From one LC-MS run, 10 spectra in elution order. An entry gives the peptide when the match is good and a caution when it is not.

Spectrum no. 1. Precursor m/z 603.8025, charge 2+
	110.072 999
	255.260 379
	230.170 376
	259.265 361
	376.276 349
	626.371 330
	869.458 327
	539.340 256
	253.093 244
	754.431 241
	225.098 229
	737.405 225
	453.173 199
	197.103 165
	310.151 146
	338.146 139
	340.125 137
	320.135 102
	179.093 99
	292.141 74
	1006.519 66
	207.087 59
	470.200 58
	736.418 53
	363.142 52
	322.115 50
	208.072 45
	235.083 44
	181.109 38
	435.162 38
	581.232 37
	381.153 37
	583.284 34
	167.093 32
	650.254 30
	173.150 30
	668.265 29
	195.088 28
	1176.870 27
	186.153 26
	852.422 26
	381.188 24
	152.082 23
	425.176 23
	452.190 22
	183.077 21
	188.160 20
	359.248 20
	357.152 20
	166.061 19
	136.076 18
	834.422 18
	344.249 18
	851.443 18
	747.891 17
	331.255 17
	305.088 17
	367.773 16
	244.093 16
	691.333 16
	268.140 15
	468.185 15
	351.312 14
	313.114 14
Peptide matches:
1. [Acetyl]-ASHDQSYK[TMT6plex]	0.99
PTMs: acetylation on the N-terminus and a TMT 6/10/11-plex tag on K8 | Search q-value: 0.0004 | Precursor neutral mass: 1205.590 Da
Matched peaks: 376.276 is y1 | 539.340 is y2 | 626.371 is y3 | 754.431 is y4 | 869.458 is y5 | 1006.519 is y6 | 338.146 is b3 | 453.173 is b4 | 581.232 is b5 | 668.265 is b6 | 359.248 is y1-NH3 | 736.418 is y4-H2O | 737.405 is y4-NH3 | 851.443 is y5-H2O | 183.077 is b2-H2O | 320.135 is b3-H2O | 435.162 is b4-H2O | 650.254 is b6-H2O | 310.151 is a3 | 425.176 is a4 | 197.103 is int(SH-CO) | 207.087 is int(SH-H2O) | 225.098 is int(SH) | 244.093 is int(DQ) | 253.093 is int(HD) | 322.115 is int(SHD-H2O) | 340.125 is int(SHD) | 381.153 is int(HDQ) | 468.185 is int(SHDQ) | 110.072 is imm(H) | 136.076 is imm(Y) | 230.170 is cleaved tag

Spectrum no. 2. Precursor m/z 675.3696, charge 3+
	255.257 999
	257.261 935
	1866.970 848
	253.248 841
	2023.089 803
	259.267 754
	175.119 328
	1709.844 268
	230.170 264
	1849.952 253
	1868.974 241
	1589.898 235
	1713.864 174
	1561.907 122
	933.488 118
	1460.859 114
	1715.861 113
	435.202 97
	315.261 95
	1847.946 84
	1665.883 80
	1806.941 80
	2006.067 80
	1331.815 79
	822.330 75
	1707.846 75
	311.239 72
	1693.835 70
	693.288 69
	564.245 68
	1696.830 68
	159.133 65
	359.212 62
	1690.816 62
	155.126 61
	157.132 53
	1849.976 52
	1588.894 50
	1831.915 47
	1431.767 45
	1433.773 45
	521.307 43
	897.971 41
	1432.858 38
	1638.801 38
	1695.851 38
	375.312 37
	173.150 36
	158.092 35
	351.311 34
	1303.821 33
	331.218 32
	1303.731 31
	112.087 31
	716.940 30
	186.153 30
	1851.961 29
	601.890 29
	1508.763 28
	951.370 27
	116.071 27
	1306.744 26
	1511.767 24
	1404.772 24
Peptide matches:
1. [TMT6plex]-EK[TMT6plex]K[TMT6plex]EEEEMER	0.90
PTMs: a TMT 6/10/11-plex tag on the N-terminus, a TMT 6/10/11-plex tag on K2 and a TMT 6/10/11-plex tag on K3 | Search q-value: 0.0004 | Precursor neutral mass: 2023.087 Da
Matched peaks: 175.119 is y1 | 435.202 is y3 | 564.245 is y4 | 693.288 is y5 | 822.330 is y6 | 951.370 is y7 | 1665.883 is y9 | 359.212 is b1 | 601.890 is b4^2+ | 1331.815 is b5 | 1460.859 is b6 | 1589.898 is b7 | 1849.976 is b9 | 158.092 is y1-NH3 | 331.218 is a1 | 1303.821 is a5 | 1432.858 is a6 | 1561.907 is a7 | 112.087 is imm(R-NH3) | 230.170 is cleaved tag

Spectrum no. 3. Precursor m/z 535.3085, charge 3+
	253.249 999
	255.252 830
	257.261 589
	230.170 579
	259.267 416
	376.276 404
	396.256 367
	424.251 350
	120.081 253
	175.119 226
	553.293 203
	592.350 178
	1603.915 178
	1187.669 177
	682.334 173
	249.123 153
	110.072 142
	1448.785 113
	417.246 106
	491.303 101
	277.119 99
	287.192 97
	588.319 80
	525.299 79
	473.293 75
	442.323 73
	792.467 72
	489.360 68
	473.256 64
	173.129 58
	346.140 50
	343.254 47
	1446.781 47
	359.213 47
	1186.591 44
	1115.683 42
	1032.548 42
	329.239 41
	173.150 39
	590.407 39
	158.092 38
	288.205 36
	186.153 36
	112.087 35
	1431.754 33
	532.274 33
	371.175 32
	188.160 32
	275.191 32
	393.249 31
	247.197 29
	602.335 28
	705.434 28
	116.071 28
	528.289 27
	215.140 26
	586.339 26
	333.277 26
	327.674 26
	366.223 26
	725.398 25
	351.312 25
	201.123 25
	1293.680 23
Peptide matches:
1. [TMT6plex]-ENIEK[TMT6plex]DIER	0.90
PTMs: a TMT 6/10/11-plex tag on the N-terminus and a TMT 6/10/11-plex tag on K5 | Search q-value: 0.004 | Precursor neutral mass: 1602.904 Da
Matched peaks: 175.119 is y1 | 417.246 is y3 | 532.274 is y4 | 359.213 is b1 | 473.256 is b2 | 586.339 is b3 | 1187.669 is b6 | 158.092 is y1-NH3 | 1603.915 is p | 112.087 is imm(R-NH3) | 230.170 is cleaved tag

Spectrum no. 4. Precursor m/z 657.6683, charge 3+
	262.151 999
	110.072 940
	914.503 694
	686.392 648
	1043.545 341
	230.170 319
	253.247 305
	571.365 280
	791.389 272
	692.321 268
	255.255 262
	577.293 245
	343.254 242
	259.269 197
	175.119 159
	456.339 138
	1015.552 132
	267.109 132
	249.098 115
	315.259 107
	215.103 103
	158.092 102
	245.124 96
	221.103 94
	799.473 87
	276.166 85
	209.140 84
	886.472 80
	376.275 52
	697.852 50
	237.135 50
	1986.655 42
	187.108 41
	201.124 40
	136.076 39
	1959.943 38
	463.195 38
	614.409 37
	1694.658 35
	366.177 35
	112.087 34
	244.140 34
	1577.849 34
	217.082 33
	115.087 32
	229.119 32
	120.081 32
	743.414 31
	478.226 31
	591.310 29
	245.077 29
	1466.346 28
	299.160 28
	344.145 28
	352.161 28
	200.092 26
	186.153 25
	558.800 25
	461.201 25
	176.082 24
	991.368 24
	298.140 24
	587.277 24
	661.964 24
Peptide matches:
1. [TMT6plex]-LIDDLDEHVDVTDSR	0.99
PTMs: a TMT 6/10/11-plex tag on the N-terminus | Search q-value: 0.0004 | Precursor neutral mass: 1969.983 Da
Matched peaks: 175.119 is y1 | 262.151 is y2 | 478.226 is y4 | 577.293 is y5 | 692.321 is y6 | 791.389 is y7 | 343.254 is b1 | 456.339 is b2 | 571.365 is b3 | 686.392 is b4 | 799.473 is b5 | 914.503 is b6 | 1043.545 is b7 | 697.852 is b10^2+ | 158.092 is y1-NH3 | 244.140 is y2-H2O | 245.124 is y2-NH3 | 461.201 is y4-NH3 | 315.259 is a1 | 1015.552 is a7 | 187.108 is int(VD-CO) | 201.124 is int(VT) | 209.140 is int(HV-CO) | 215.103 is int(VD) | 217.082 is int(TD) | 229.119 is int(ID) | 237.135 is int(HV) | 245.077 is int(DE) | 249.098 is int(EH-H2O) | 267.109 is int(EH) | 344.145 is int(IDD) | 352.161 is int(HVD) | 366.177 is int(EHV) | 110.072 is imm(H) | 112.087 is imm(R-NH3) | 230.170 is cleaved tag

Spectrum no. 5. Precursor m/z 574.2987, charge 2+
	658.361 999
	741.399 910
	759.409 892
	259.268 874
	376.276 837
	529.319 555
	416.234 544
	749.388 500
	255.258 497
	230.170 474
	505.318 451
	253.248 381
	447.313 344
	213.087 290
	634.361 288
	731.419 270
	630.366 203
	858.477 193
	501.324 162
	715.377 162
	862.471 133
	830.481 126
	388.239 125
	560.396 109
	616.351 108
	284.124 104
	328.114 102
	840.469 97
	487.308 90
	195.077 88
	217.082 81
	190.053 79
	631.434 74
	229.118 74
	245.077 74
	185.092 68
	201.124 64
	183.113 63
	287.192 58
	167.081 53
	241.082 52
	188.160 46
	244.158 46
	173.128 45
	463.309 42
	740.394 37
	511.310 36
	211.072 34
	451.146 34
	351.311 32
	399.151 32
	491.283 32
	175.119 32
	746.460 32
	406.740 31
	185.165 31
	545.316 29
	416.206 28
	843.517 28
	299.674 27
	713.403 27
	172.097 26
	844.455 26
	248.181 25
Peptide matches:
1. [Acetyl]-M[Oxidation]DPDALAK[TMT6plex]	0.90
PTMs: acetylation on the N-terminus, oxidation on M1 and a TMT 6/10/11-plex tag on K8 | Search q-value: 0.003 | Precursor neutral mass: 1146.583 Da
Matched peaks: 376.276 is y1 | 447.313 is y2 | 560.396 is y3 | 631.434 is y4 | 746.460 is y5 | 843.517 is y6 | 190.053 is b1 | 241.082 is b2-CH4SO | 230.170 is cleaved tag

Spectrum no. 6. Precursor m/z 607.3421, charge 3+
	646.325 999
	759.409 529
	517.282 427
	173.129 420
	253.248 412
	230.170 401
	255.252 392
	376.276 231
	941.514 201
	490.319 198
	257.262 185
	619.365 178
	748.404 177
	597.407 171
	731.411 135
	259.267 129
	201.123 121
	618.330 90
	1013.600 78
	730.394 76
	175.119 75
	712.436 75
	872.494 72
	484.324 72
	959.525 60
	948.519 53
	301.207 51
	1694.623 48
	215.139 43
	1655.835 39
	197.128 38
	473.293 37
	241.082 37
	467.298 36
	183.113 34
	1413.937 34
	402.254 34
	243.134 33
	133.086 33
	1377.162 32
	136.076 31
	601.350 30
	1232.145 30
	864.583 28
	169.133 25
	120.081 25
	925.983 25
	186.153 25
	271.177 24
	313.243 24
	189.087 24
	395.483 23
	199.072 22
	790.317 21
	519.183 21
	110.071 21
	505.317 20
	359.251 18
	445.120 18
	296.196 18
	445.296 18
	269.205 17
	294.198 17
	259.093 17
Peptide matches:
1. [TMT6plex]-ATDEILSIEENK[TMT6plex]	0.99
PTMs: a TMT 6/10/11-plex tag on the N-terminus and a TMT 6/10/11-plex tag on K12 | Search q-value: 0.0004 | Precursor neutral mass: 1819.004 Da
Matched peaks: 376.276 is y1 | 490.319 is y2 | 619.365 is y3 | 748.404 is y4 | 948.519 is y6 | 301.207 is b1 | 402.254 is b2 | 517.282 is b3 | 646.325 is b4 | 759.409 is b5 | 872.494 is b6 | 959.525 is b7 | 359.251 is y1-NH3 | 473.293 is y2-NH3 | 601.350 is y3-H2O | 730.394 is y4-H2O | 941.514 is b7-H2O | 618.330 is a4 | 731.411 is a5 | 173.129 is int(LS-CO) | 183.113 is int(LS-H2O) | 201.123 is int(LS) | 215.139 is int(EI-CO) | 241.082 is int(EE-H2O) | 243.134 is int(EI) | 259.093 is int(EE) | 230.170 is cleaved tag

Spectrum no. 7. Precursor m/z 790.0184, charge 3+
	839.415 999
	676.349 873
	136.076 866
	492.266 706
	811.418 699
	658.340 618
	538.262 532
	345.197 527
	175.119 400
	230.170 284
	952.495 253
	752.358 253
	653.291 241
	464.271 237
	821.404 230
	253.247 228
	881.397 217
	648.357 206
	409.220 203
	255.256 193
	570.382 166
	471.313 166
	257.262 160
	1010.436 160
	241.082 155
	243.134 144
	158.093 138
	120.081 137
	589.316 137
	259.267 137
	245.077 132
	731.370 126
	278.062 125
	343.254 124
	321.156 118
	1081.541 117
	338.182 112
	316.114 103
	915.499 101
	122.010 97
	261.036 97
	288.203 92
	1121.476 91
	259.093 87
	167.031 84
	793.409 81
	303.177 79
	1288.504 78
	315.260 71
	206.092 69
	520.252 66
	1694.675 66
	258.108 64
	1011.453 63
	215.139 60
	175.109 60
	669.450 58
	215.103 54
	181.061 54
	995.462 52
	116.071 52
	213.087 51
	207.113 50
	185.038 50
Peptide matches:
1. [+229.1629]-DFPSYLEC[+45.9877]QEEVDEAYR	0.90
Precursor neutral mass: 2367.033 Da
Matched peaks: 175.119 is y1 | 338.182 is y2 | 409.220 is y3 | 538.262 is y4 | 653.291 is y5 | 752.358 is y6 | 881.397 is y7 | 1010.436 is y8 | 345.197 is b1 | 492.266 is b2 | 589.316 is b3 | 676.349 is b4 | 839.415 is b5 | 952.495 is b6 | 1081.541 is b7 | 158.093 is y1-NH3 | 321.156 is y2-NH3 | 520.252 is y4-H2O | 1121.476 is y9-NH3 | 658.340 is b4-H2O | 821.404 is b5-H2O | 464.271 is a2 | 648.357 is a4 | 811.418 is a5 | 215.103 is int(VD) | 215.139 is int(LE-CO) | 241.082 is int(EE-H2O) | 243.134 is int(LE) | 245.077 is int(DE) | 258.108 is int(QE) | 259.093 is int(EE) | 278.062 is int(C[+45.9877]Q) | 316.114 is int(DEA) | 120.081 is imm(F) | 136.076 is imm(Y) | 230.170 is cleaved tag

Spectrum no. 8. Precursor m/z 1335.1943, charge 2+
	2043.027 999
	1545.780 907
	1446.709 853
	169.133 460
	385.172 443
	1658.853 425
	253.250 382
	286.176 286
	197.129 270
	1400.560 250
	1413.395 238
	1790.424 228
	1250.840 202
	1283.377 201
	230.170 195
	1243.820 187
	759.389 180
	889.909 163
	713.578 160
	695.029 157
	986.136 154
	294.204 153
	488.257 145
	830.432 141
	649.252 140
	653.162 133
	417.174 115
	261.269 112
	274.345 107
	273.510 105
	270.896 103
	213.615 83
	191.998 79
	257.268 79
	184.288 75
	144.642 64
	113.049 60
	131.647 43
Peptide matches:
1. [TMT6plex]-EEEEYRPAAAAVLPTADIEVPVA	0.90
PTMs: a TMT 6/10/11-plex tag on the N-terminus | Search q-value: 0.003 | Precursor neutral mass: 2668.374 Da
Matched peaks: 286.176 is y3 | 488.257 is b2 | 1446.709 is b11 | 1545.780 is b12 | 1658.853 is b13 | 2043.027 is b17 | 385.172 is int(PTAD) | 230.170 is cleaved tag

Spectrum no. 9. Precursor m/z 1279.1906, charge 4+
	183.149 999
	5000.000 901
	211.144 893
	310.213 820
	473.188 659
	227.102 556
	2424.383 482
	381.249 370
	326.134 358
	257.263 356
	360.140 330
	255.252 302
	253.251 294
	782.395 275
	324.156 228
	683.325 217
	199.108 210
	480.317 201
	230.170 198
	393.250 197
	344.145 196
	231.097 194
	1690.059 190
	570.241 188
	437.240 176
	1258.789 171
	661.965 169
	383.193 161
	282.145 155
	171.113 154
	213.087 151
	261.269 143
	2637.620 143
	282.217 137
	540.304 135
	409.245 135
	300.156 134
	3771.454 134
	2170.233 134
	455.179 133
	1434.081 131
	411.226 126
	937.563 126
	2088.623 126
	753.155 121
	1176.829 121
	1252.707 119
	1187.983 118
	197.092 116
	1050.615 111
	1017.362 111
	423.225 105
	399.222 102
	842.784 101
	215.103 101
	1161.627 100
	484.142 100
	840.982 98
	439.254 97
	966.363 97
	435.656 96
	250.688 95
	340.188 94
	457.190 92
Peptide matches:
1. [Acetyl]-ATEEPIVAVETVPEPIVTEPTTITEPEVPEK[TMT6plex]EEPK[TMT6plex]AEVEK[TMT6plex]	0.60
Precursor neutral mass: 5112.733 Da
Matched peaks: 1258.789 is y7 | 937.563 is y10^2+ | 1050.615 is y12^2+ | 215.103 is b2 | 344.145 is b3 | 473.188 is b4 | 570.241 is b5 | 683.325 is b6 | 782.395 is b7 | 197.092 is b2-H2O | 326.134 is b3-H2O | 455.179 is b4-H2O | 230.170 is cleaved tag

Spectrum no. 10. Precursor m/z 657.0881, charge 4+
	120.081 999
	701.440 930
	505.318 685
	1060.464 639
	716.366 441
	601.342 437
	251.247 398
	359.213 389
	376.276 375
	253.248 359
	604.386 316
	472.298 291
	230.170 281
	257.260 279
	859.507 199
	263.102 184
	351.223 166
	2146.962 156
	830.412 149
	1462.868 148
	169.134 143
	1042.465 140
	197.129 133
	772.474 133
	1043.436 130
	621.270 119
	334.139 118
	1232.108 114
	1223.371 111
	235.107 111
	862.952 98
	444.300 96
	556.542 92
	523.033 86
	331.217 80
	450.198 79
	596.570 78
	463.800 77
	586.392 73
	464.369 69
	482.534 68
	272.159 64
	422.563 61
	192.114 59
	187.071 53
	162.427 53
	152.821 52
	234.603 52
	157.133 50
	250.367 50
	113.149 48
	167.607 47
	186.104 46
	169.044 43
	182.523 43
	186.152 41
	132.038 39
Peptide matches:
1. [TMT6plex]-ELEDNDDFFDALISAPVEK[TMT6plex]	0.99
PTMs: a TMT 6/10/11-plex tag on the N-terminus and a TMT 6/10/11-plex tag on K19 | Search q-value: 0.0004 | Precursor neutral mass: 2624.323 Da
Matched peaks: 376.276 is y1 | 505.318 is y2 | 604.386 is y3 | 701.440 is y4 | 351.223 is y4^2+ | 772.474 is y5 | 859.507 is y6 | 359.213 is b1 | 472.298 is b2 | 601.342 is b3 | 716.366 is b4 | 830.412 is b5 | 1060.464 is b7 | 1043.436 is b7-NH3 | 331.217 is a1 | 444.300 is a2 | 169.134 is int(PV-CO) | 187.071 is int(DA) | 197.129 is int(PV) | 235.107 is int(DF-CO) | 263.102 is int(DF) | 272.159 is int(ISA) | 334.139 is int(FDA) | 120.081 is imm(F) | 230.170 is cleaved tag

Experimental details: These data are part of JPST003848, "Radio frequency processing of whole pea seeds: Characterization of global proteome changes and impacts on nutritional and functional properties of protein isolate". The sample under study is from Lathyrus oleraceus subsp. oleraceus. Sample conditions: material: seed protein isolate. enzyme=trypsin. Acquisition instrument: Q Exactive.